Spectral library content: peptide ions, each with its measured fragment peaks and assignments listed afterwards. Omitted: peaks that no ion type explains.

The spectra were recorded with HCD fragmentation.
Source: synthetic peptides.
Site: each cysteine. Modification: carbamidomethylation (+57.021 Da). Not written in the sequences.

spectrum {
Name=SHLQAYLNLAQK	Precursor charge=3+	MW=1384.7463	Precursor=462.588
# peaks
- 101.07 | 7 (imm Q)
- 110.07 | 34 (imm H)
- 129.10 | 24 (y1-H2O)
- 130.09 | 9 (y1-NH3)
- 136.08 | 100 (imm Y)
- 147.11 | 15 (y1)
- 200.10 | 6 (internal QA)
- 200.14 | 9 (internal LN-CO)
- 225.10 | 42 (b2)
- 228.13 | 28 (internal LN)
- 251.15 | 7 (internal HL)
- 257.16 | 15 (y2-H2O)
- 258.15 | 18 (y2-NH3)
- 275.17 | 6 (y2)
- 299.17 | 9 (internal NLA)
- 320.17 | 6 (b3-H2O)
- 338.18 | 22 (b3)
- 346.21 | 17 (y3)
- 459.29 | 13 (y4)
- 466.24 | 30 (b4)
- 519.27 | 6 (b5-H2O)
- 537.28 | 36 (b5)
- 573.33 | 11 (y5)
- 686.43 | 8 (y6)
- 700.35 | 9 (b6)
}
Probability: 99%

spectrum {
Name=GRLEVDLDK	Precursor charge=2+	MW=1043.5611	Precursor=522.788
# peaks
- 129.10 | 28 (y1-H2O)
- 130.09 | 12 (y1-NH3)
- 147.11 | 63 (y1)
- 197.11 | 5 (b2-NH3)
- 214.13 | 7 (b2)
- 229.12 | 2 (internal EV)
- 244.13 | 7 (y2-H2O)
- 262.14 | 33 (y2)
- 357.21 | 2 (y3-H2O)
- 375.22 | 100 (y3)
- 392.22 | 3 (b7++)
- 449.74 | 3 (b8++)
- 456.26 | 12 (b4)
- 472.24 | 2 (y4-H2O)
- 513.78 | 38 (prec-H2O++)
- 555.33 | 8 (b5)
- 589.32 | 9 (y5)
- 670.35 | 83 (b6)
- 783.44 | 20 (b7)
- 831.45 | 7 (y7)
- 898.47 | 56 (b8)
}
Probability: 99%

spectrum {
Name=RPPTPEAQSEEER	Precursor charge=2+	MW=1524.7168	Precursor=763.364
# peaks
- 112.09 | 3 (imm R-NH3)
- 157.11 | 15 (y1-H2O)
- 158.09 | 3 (y1-NH3)
- 175.12 | 19 (y1)
- 254.16 | 5 (b2)
- 304.16 | 35 (y2)
- 433.20 | 7 (y3)
- 452.26 | 3 (b4)
- 678.36 | 6 (b6)
- 685.31 | 28 (y12++)
- 754.36 | 54 (prec-H2O++)
- 754.85 | 100 (prec-NH3++)
- 848.38 | 6 (y7)
- 877.45 | 4 (b8)
- 964.48 | 3 (b9)
- 1074.48 | 8 (y9)
- 1093.52 | 9 (b10)
- 1194.57 | 5 (a11)
- 1222.57 | 24 (b11)
- 1272.55 | 6 (y11)
- 1351.59 | 11 (b12)
- 1369.63 | 26 (y12)
}
Probability: 99%

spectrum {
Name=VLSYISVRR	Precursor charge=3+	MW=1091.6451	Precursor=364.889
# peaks
- 136.08 | 2 (imm Y)
- 175.12 | 3 (y1)
- 185.16 | 19 (a2)
- 213.16 | 7 (b2)
- 223.11 | 3 (internal SY-CO)
- 251.10 | 1 (internal SY)
- 315.71 | 2 (y5++)
- 397.24 | 4 (y6++)
- 431.75 | 2 (y7-H2O++)
- 440.75 | 100 (y7++)
- 488.29 | 9 (y8-H2O++)
- 497.30 | 38 (y8++)
- 500.30 | 2 (y4-NH3)
- 517.32 | 1 (y4)
}
Probability: 99%

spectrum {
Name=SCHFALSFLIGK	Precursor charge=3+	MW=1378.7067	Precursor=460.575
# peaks
- 110.07 | 49 (imm H)
- 120.08 | 100 (imm F)
- 129.10 | 19 (y1-H2O)
- 130.09 | 16 (y1-NH3)
- 147.11 | 16 (y1)
- 173.13 | 14 (internal LS-CO)
- 186.12 | 19 (y2-H2O)
- 201.12 | 9 (internal LS)
- 204.13 | 86 (y2)
- 207.11 | 30 (internal SF-CO)
- 235.11 | 11 (internal SF)
- 285.13 | 10 (internal HF)
- 317.22 | 52 (y3)
- 348.19 | 23 (internal LSF)
- 356.17 | 10 (internal HFA)
- 367.12 | 10 (b3-H2O)
- 385.13 | 50 (b3)
- 430.30 | 26 (y4)
- 504.20 | 15 (a4)
- 532.19 | 27 (b4)
- 577.36 | 18 (y5)
- 603.24 | 26 (b5)
}
Probability: 99%